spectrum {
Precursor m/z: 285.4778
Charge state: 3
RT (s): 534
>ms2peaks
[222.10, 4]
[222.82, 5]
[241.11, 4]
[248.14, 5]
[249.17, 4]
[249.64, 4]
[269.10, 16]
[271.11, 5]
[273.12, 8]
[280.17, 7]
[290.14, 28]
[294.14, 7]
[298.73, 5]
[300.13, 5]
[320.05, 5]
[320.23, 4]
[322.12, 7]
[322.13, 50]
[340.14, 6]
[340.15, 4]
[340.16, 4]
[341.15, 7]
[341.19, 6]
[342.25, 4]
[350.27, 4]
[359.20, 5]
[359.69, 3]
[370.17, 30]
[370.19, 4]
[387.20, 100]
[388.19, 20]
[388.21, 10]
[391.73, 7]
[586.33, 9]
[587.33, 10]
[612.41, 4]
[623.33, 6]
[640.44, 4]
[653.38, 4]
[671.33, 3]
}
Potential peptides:
  HMAKPDR (likely)
Measured neutral mass: 853.412 Da
Peak identities: [(290.14, "y(2)+"), (387.20, "y(3)+"), (586.33, "y(5)+"), (269.10, "b(2)+"), (340.14, "b(3)+"), (273.12, "y(2)-NH3+"), (370.17, "y(3)-NH3+"), (249.64, "y(4)-NH3++"), (322.13, "b(3)-H2O+"), (241.11, "a(2)+")]

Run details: The origin of the sample is Candidatus Lokiarchaeum ossiferum. Sample conditions: material: formaldehyde-crosslinked cell lysate; treatment: IgG beads (control); extract: immunoprecipitation, on-bead digest. Protease for the digest: trypsin. Analysis was carried out on timsTOF HT.